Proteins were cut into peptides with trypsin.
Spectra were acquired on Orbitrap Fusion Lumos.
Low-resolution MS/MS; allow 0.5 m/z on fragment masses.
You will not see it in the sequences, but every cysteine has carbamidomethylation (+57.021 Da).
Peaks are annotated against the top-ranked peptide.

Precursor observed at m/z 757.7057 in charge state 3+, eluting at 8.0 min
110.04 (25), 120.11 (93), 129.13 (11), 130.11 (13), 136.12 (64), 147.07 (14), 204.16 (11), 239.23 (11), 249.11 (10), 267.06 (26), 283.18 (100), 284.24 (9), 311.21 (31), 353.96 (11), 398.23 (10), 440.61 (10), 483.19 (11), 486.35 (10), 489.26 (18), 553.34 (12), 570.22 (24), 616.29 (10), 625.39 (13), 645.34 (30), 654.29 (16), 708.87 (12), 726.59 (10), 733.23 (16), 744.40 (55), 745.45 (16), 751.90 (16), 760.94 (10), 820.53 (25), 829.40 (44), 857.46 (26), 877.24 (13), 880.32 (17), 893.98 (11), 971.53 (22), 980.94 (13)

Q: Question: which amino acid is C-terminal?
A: It is lysine (K).

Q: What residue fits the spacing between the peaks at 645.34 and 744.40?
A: Gap of 99.06 observed, consistent with residue mass 99.07 for valine (V).

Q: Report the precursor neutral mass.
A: 2270.095 Da, which is the difference m/z − 1.00728 multiplied by 3.

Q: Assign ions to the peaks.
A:
147.07 y1
204.16 y2
489.26 y5
645.34 y6
744.40 y7
857.46 y8
971.53 y9
486.35 y9(2+)
760.94 y14(2+)
829.40 y15(2+)
553.34 y15(3+)
893.98 y16(2+)
625.39 y17(3+)
980.94 y18(2+)
311.21 b2
398.23 b3
880.32 b7
440.61 b7(2+)
129.13 y1-H2O
130.11 y1-NH3
820.53 y15-H2O(2+)
733.23 b6-H2O
283.18 a2
110.04 H immonium
120.11 F immonium
136.12 Y immonium
745.45 y7 iso1

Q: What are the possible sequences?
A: FYSSEHEYSGLNIVRPSTGK (confidence 0.99)

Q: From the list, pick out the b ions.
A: b2, b3 and b7.